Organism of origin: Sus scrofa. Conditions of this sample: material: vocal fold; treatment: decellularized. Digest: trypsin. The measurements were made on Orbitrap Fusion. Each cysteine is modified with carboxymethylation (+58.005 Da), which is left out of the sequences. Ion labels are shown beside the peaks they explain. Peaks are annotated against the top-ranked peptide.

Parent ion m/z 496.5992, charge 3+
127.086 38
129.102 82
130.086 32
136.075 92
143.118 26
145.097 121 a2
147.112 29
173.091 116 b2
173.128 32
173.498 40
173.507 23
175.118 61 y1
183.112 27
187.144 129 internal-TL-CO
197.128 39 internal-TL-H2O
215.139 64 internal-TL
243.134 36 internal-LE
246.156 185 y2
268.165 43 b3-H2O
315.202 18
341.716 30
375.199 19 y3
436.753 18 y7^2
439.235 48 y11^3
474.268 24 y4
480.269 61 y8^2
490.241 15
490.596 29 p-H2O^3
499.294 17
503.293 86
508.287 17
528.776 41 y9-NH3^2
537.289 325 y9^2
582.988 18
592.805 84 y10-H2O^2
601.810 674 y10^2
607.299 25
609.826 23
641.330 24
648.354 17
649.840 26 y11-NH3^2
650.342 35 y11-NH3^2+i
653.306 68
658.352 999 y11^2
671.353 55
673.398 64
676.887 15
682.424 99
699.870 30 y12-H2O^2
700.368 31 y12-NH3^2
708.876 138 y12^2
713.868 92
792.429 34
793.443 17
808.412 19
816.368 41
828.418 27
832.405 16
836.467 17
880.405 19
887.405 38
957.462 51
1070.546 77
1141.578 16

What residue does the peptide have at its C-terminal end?
Arginine (R)

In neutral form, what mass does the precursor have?
It comes to 1486.776 Da, via (m/z − 1.00728) × 3.

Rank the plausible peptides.
ATLENSLREVEAR [0.99]